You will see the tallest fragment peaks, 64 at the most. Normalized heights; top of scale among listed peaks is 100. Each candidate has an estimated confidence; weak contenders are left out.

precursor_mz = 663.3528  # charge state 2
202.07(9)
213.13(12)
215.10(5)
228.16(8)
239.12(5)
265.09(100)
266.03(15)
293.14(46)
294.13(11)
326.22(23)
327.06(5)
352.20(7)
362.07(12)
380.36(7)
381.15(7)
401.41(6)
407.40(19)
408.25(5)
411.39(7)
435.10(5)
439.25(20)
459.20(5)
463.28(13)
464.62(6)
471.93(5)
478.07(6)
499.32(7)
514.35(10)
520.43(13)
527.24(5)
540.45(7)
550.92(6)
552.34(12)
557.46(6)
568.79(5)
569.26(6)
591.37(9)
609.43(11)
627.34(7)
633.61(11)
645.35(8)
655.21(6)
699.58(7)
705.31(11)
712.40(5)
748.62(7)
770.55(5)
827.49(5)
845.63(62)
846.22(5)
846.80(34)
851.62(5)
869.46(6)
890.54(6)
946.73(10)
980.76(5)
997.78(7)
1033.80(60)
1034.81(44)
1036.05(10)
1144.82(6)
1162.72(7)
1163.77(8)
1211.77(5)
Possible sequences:
1. YESTPDIILFK, 99%
Mods: none
Molecular formula: C63H96N12O19
Precursor error: -0.3 ppm
Share of listed intensity explained: 53%
Interpreted peaks:
265.09 a2
845.63 y7
1033.80 y9
293.14 b2
1034.81 y9 isotope
407.40 y3
520.43 y4
463.28 b4-H2O
362.07 b3-H2O
633.61 y5
946.73 y8
352.20 a3
748.62 y6
1162.72 y10
380.36 b3
1144.82 y10-H2O
408.25 y3 isotope
827.49 y7-H2O

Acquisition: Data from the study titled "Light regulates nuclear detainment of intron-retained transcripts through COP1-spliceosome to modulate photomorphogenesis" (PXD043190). The sample material stems from Arabidopsis thaliana. The proteins were cleaved with trypsin. MS instrument: Orbitrap Fusion | fragmentation: HCD. MS2 resolution: low (0.5 m/z tolerance).